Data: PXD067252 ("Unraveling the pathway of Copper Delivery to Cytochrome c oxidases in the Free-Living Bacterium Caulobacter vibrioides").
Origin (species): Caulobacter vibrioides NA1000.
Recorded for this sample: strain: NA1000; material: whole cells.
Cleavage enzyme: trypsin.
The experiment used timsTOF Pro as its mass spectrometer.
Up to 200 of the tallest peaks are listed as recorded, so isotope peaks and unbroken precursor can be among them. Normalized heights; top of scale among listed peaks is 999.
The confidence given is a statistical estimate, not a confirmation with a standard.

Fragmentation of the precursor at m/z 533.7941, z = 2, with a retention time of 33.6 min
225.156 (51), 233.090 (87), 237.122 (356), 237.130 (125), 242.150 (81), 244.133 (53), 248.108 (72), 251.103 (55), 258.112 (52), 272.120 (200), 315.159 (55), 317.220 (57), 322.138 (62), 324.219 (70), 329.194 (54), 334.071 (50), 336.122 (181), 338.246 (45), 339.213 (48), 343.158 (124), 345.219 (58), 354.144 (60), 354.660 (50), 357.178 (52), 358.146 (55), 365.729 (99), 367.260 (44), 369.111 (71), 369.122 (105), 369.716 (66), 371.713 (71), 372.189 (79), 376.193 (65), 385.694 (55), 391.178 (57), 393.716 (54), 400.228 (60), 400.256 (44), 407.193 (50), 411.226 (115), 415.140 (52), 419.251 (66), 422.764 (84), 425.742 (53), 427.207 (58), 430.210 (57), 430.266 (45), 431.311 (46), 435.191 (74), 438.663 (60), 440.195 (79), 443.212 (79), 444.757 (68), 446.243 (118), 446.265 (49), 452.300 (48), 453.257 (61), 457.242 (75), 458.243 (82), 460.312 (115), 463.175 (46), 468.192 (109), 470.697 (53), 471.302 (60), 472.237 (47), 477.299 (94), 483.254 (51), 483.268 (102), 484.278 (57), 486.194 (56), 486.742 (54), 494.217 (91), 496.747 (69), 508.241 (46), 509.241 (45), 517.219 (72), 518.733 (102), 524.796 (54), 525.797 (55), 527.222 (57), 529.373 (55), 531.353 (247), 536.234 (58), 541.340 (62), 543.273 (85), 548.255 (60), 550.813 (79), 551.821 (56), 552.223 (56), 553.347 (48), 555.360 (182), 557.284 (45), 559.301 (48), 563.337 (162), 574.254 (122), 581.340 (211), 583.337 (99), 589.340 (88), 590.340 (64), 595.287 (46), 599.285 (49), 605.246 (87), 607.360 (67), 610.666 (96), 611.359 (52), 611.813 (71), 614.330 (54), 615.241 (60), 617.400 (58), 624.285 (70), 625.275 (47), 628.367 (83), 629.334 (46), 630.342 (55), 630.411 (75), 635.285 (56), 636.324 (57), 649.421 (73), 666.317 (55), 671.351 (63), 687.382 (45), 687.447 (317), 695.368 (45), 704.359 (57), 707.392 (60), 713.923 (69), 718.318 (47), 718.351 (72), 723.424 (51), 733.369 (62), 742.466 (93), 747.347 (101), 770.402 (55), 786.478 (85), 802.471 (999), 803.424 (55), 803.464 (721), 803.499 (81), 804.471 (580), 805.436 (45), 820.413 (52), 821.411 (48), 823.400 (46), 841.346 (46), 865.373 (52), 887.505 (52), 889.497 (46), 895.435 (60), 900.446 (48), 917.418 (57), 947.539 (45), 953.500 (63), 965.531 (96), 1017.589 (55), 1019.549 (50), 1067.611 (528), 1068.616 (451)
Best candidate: TYN(deam)GVALLSK
Match probability: 99%
Share of listed intensity explained: 18% | Backbone bonds with an ion: 6 of 9 | Precursor neutral mass: 1065.574 Da
Explained peaks:
- 460.312: y4+
- 531.353: y5+
- 630.411: y6+
- 687.447: y7+
- 802.471: y8+
- 965.531: y9+
- 483.268: y9++
- 536.234: b5+
- 237.122: a2+
- 508.241: a5+
- 524.796: prec-H2O++
- 435.191: int(YN(deam)GV)